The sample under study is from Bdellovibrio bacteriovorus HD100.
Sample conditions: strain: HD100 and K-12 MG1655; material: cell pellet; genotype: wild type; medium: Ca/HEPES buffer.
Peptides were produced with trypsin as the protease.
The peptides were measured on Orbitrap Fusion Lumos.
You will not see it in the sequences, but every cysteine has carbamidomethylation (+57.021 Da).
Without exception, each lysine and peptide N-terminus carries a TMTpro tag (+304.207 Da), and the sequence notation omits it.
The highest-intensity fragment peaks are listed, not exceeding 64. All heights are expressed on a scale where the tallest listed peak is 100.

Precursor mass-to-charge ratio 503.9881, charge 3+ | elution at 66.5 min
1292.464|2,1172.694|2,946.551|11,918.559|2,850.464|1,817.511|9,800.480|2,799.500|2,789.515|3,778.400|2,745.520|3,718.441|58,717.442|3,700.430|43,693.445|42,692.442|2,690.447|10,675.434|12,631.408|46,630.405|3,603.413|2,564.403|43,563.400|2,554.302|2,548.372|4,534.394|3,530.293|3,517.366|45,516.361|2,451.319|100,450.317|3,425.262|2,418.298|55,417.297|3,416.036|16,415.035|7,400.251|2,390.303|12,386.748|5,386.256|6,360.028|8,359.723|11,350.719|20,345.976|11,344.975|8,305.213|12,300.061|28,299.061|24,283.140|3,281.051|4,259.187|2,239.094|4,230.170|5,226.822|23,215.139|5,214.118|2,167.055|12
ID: IVNSVEIK
Posterior probability: 99%
Next best: none
Formula: C56[13C]14H122N12[15N]4O19 | Theoretical neutral mass: 1508.9423 Da | Precursor mass error: +0.1 ppm | Protein: Putative phosphodiesterase/alkaline phosphatase D (phoD, Q6MK96) | Location: 346-353 | Species: Bdellovibrio bacteriovorus
Ion assignments:
| m/z | ion |
|---|---|
| 451.319 | y1 |
| 718.441 | b4 |
| 418.298 | b1 |
| 631.408 | b3 |
| 517.366 | b2 |
| 564.403 | y2 |
| 700.430 | b4-18 |
| 693.445 | y3 |
| 305.213 | whole tag |
| 390.303 | a1 |
| 675.434 | y3-18 |
| 946.551 | b6 |
| 690.447 | a4 |
| 817.511 | b5 |
| 789.515 | a5 |
| 214.118 | int. VN |
| 799.500 | b5-18 |
| 603.413 | a3 |
| 800.480 | b5-17 |
| 918.559 | a6 |